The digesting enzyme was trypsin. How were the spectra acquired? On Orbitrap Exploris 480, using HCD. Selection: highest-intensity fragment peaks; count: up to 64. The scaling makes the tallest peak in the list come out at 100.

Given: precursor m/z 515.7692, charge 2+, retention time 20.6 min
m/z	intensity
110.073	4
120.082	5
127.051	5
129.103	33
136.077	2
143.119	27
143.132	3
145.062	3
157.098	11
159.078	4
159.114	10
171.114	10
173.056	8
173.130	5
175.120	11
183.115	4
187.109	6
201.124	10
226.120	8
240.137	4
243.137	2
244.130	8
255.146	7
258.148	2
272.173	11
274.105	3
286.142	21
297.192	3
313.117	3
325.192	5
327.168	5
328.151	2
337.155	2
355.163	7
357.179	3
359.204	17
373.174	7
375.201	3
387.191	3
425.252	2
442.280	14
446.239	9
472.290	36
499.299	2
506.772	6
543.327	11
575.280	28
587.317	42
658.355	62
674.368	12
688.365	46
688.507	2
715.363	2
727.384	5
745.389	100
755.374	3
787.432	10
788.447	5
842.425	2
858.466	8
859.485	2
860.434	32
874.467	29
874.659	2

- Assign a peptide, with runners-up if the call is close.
  GDLSADLSPR (prob. 0.90)

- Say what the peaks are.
  145.06 -> a_2 | 159.08 -> internal SA | 173.06 -> b_2 | 173.13 -> internal LS-28 | 175.12 -> y_1 | 183.12 -> internal LS-18 | 201.12 -> internal LS | 255.15 -> y_2-17 | 258.15 -> a_3 | 272.17 -> y_2 | 274.11 -> internal SAD | 286.14 -> b_3 | 355.16 -> b_4-18 | 359.20 -> y_3 | 373.17 -> b_4 | 387.19 -> internal DLSA | 472.29 -> y_4 | 587.32 -> y_5 | 658.36 -> y_6 | 745.39 -> y_7 | 858.47 -> y_8
Probably co-isolated: GVSVIEAAER/2 at m/z 515.78, with 157.10 -> b_2 | 244.13 -> b_3 | 375.20 -> y_3 | 446.24 -> y_4 | 575.28 -> y_5 | 688.37 -> y_6 | 787.43 -> y_7 | 874.47 -> y_8